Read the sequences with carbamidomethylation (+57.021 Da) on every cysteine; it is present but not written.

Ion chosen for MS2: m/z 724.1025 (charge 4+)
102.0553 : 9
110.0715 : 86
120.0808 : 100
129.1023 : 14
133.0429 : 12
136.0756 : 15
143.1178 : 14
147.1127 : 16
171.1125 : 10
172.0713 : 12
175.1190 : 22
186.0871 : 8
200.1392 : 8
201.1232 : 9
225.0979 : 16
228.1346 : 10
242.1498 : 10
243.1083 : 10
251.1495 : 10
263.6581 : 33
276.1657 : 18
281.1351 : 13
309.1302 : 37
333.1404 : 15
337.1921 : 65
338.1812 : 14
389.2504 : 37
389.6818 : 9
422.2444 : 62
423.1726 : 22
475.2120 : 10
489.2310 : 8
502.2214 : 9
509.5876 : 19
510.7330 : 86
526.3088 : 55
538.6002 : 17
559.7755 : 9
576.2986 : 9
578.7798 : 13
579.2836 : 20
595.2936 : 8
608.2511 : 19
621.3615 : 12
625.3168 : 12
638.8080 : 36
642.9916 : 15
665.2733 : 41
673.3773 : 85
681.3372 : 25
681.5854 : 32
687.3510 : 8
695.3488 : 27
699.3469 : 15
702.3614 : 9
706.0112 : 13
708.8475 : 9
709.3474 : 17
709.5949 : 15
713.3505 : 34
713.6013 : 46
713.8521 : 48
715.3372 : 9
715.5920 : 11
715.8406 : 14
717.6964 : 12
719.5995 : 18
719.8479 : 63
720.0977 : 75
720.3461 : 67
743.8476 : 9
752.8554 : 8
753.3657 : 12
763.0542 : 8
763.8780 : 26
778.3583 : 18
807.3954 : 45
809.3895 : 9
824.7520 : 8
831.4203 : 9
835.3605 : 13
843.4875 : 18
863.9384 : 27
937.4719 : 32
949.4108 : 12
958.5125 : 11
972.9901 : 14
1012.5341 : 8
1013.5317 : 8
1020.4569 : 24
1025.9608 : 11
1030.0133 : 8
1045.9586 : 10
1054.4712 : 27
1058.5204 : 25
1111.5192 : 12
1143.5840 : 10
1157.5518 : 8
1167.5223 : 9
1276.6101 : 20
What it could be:
  [+43.0058]-GAHNGQGLGNAFLSHISACDGIFHLTR (very high)
Calculated mass: 2892.3838 Da
Bonds covered: 24 of 26
From protein: Obg-like ATPase 1 (OLA1, Q9NTK5)
Protein positions: 99-125
Residues whose order the peaks leave open: G1-A2, G5-Q6
Fragment ions:
120.0808 immonium F
110.0715 immonium H
510.7330 b(11)^2
673.3773 y(5)
720.0977 precursor-NH3^4 13C
720.3461 precursor-NH3^4 13C2
337.1921 y(5)^2
719.8479 precursor-NH3^4
422.2444 y(7)^2
526.3088 y(4)
807.3954 y(14)^2
665.2733 b(7)
389.2504 y(3)
309.1302 b(3)
638.8080 y(11)^2
263.6581 y(4)^2
681.5854 y(25)^4 13C
937.4719 y(16)^2
863.9384 y(15)^2
1054.4712 b(21)^2
695.3488 y(12)^2
763.8780 y(13)^2
681.3372 y(25)^4
1058.5204 y(19)^2
1020.4569 b(11)
175.1190 y(1)
423.1726 b(4)
1276.6101 y(11)
608.2511 b(6)
509.5876 y(13)^3
276.1657 y(2)
778.3583 b(8)
843.4875 y(7)
719.5995 precursor-H2O^4
538.6002 y(14)^3
225.0979 internal SH
333.1404 b(7)^2
972.9901 y(17)^2
143.1178 internal GL-CO
338.1812 internal LSH
281.1351 a(3)
706.0112 y(19)^3
625.3168 y(16)^3
133.0429 immonium C(cam)
172.0713 b(2)
1025.9608 b(20)^2
958.5125 y(8)
243.1083 internal GQG
251.1495 internal HI
228.1346 internal GLG
1045.9586 b(21)-NH3^2
475.2120 b(10)^2
171.1125 internal GL
1143.5840 y(21)^2
389.6818 b(8)^2
743.8476 b(15)-H2O^2
1167.5223 b(12)
502.2214 b(11)-NH3^2
576.2986 y(15)^3
809.3895 b(16)^2
201.1232 internal LS
559.7755 y(9)^2
186.0871 internal GQ
752.8554 b(15)^2
1030.0133 y(18)^2
595.2936 y(10)^2

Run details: Organism(s): Homo sapiens. The sample: material: cell line; strain: 59M. Digest: trypsin. Ions fragmented via HCD.